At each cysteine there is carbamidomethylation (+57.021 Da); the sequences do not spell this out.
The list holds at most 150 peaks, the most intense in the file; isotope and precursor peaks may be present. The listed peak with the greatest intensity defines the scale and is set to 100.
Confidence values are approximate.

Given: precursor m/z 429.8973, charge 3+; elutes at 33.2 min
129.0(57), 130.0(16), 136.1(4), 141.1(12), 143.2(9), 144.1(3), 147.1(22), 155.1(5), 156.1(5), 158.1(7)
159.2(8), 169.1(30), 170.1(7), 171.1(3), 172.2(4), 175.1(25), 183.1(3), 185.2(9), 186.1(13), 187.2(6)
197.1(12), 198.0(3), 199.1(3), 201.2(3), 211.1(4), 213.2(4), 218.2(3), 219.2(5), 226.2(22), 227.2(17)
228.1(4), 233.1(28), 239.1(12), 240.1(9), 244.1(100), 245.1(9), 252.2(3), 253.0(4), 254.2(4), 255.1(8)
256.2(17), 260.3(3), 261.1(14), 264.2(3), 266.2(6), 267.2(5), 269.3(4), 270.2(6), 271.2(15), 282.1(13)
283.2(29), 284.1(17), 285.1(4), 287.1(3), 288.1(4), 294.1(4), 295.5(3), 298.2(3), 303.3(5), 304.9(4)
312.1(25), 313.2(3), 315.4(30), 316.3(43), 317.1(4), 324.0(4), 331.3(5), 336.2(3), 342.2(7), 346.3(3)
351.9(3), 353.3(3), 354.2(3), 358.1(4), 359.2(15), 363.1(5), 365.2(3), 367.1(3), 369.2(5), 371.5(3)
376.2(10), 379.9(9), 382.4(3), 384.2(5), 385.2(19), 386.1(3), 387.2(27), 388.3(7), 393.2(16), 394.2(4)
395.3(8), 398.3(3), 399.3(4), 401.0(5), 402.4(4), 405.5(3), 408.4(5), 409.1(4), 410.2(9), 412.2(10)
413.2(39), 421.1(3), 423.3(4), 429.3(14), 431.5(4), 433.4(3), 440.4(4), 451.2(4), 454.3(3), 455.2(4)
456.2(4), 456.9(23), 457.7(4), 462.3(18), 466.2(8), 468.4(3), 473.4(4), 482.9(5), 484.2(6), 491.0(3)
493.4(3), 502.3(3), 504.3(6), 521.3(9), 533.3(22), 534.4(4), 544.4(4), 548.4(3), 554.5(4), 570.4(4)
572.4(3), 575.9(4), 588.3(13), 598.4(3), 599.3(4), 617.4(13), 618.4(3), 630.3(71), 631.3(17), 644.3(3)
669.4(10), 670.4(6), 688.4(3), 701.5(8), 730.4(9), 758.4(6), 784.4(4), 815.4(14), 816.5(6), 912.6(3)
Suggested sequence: M(+15.99)LDPGKPAFAPK (confidence 99%)
PTMs: oxidation on M1
Elemental formula: C59H94N14O16S
Monoisotopic mass: 1286.6693 Da
Error: +0.6 ppm
Share of listed intensity explained: 34%
Cleavages seen: 9 of 11
Residues whose order the peaks leave open: M1-L2, F9-A10
Peak annotations: 129.0 y1-H2O, 147.1 y1, 226.2 y2-H2O, 233.1 a2, 244.1 y2, 261.1 b2, 315.4 y6++ or y3, 376.2 b3, 379.9 y7++, 456.9 y9++, 462.3 y4, 533.3 y5, 534.4 y5 13C, 630.3 y6, 631.3 y6 13C, 758.4 y7, 815.4 y8, 816.5 y8 13C, 912.6 y9

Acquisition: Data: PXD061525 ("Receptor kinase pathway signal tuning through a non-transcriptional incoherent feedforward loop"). The origin of the sample is Arabidopsis thaliana. Conditions of this sample: treatment: CLE45 peptide; material: roots; dose: 20 nM; time: 3 h treatment; extract: anti-GFP immunoprecipitate, gel lane 15-250 kDa. Digestion of the proteins employed trypsin. Data were collected on Orbitrap Fusion. Fragment masses are of low resolution, good to about 0.5 m/z.